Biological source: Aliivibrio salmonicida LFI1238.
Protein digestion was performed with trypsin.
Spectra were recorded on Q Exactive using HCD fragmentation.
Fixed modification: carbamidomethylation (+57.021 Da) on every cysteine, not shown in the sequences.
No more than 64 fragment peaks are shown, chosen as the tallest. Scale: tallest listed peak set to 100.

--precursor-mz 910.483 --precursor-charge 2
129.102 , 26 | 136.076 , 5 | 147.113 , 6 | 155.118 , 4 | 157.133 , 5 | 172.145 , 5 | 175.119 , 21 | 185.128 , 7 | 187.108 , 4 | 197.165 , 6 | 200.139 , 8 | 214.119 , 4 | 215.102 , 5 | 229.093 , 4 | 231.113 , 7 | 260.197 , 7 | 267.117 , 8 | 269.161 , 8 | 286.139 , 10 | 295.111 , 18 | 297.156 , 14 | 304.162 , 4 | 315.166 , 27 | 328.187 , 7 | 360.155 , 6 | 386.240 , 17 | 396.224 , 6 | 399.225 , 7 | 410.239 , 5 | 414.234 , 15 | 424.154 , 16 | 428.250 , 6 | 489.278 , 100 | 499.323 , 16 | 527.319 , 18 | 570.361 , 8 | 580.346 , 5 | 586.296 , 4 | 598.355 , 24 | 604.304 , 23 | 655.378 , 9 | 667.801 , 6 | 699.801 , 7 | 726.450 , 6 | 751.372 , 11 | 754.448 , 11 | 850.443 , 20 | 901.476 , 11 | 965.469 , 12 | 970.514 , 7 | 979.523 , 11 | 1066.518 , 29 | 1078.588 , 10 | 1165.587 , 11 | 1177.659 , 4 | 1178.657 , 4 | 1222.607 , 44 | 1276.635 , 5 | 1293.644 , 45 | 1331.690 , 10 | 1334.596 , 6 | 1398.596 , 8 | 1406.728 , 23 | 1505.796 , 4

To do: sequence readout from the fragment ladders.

The precursor appears at m/z 910.483 with charge 2+; its neutral mass is 1818.951 Da.

y fragments, read from the C-terminus, starting with one water and one proton (19.018):
y1 175.119: +156.101 = R
y2 304.162: +129.043 = E
y4 489.278: +185.116 = a gap that may be G + K (this step gives no order)
y5 604.304: +115.026 = a mass that would fit D
y6 751.372: +147.068 = F
y7 850.443: +99.071 = V
y8 965.469: +115.026 = D
y9 1066.518: +101.049 = T
y10 1165.587: +99.069 = V
y11 1222.607: +57.020 = G
y12 1293.644: +71.037 = A
y13 1406.728: +113.084 = L/I
y14 1505.796: +99.068 = V
MH+ - last y ion: 314.16 = a gap that may be K + W (this step gives no order)

b ladder as read from the N-terminus, with a proton (1.007) as the base:
b2 200.139: +199.132 = a gap that may be A + K (this step gives no order)
b3 315.166: +115.027 = D
b4 414.234: +99.068 = V
b5 527.319: +113.085 = L/I
b6 598.355: +71.036 = A
b7 655.378: +57.023 = G
b8 754.448: +99.070 = V
b10 970.514: +216.066 = a gap that may be D + T, or E + S (this step gives no order)
b 1331.690: +361.176 = a gap of unknown composition

Result: {199.132}DVLAGVTDVF{115.026}{185.116}ER, incomplete where a mass is shown. I and L are not distinguished.

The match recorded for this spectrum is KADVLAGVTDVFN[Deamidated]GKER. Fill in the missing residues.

199.132 = KA (calculated 199.132)
115.026 = N[Deamidated] (calculated 115.027)
185.116 = GK (calculated 185.116)
Calculated mass 1818.948 Da; observed 1818.951 Da.

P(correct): 0.99
Peak labels: 489.278 -> y4; 1293.644 -> y12; 1222.607 -> y11; 1066.518 -> y9; 315.166 -> b3; 598.355 -> b6; 604.304 -> y5; 1406.728 -> y13; 175.119 -> y1; 850.443 -> y7; 527.319 -> b5; 386.240 -> a4; 499.323 -> a5; 414.234 -> b4; 297.156 -> b3-H2O; 965.469 -> y8; 901.476 -> precursor-H2O 2+; 1165.587 -> y10; 754.448 -> b8; 751.372 -> y6; 1331.690 -> b13; 286.139 -> ADV internal; 655.378 -> b7; 200.139 -> b2; 570.361 -> a6; 328.187 -> DVL internal; 399.225 -> ADVL internal; 185.128 -> LA internal; 970.514 -> b10; 726.450 -> a8; 396.224 -> b4-H2O; 428.250 -> b9 2+; 580.346 -> b6-H2O; 172.145 -> a2; 157.133 -> LA-CO internal; 215.102 -> DV internal; 187.108 -> DV-CO internal; 304.162 -> y2; 1505.796 -> y14; 586.296 -> y5-H2O